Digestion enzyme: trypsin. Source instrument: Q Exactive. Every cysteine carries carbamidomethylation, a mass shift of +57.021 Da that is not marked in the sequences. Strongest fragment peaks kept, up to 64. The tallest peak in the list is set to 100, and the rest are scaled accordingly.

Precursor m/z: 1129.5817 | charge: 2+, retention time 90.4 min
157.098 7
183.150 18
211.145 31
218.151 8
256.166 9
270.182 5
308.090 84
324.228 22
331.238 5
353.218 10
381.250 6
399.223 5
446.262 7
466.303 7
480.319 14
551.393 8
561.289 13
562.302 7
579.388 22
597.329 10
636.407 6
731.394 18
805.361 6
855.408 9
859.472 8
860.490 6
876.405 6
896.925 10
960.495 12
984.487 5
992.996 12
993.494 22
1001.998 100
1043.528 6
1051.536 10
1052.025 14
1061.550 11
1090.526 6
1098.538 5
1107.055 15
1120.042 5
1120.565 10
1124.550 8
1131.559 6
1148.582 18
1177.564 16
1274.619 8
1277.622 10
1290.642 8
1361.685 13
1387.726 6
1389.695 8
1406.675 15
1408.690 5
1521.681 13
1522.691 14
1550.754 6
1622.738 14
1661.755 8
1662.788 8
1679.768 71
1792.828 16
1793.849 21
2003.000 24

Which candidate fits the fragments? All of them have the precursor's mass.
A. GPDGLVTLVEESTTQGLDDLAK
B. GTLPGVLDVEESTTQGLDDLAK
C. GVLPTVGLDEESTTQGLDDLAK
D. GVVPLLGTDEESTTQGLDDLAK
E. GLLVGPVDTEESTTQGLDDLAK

D, that is, GVVPLLGTDEESTTQGLDDLAK. Ion matches (b and y): 10 for A, 10 for B, 14 for C, 24 for D and 12 for E.

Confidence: fairly high, 90%
What each peak is:
157.10	b2
183.15	internal PL-CO
211.15	internal PL
218.15	y2
256.17	b3
324.23	internal PLL
331.24	y3
353.22	b4
381.25	internal PLLG
446.26	y4
466.30	b5
551.39	a6
561.29	y5
579.39	b6
597.33	internal PLLGTD
636.41	b7
731.39	y7
896.93	y17^2
960.50	y9
993.00	y19-H2O^2
993.49	y19-NH3^2
1002.00	y19^2
1043.53	y10-H2O
1051.54	y20^2
1061.55	y10
1120.57	p-H2O^2
1131.56	y11-NH3
1148.58	y11
1277.62	y12
1406.68	y13
1521.68	y14
1522.69	y14 iso1
1622.74	y15
1661.76	y16-H2O
1679.77	y16
1792.83	y17
2003.00	y19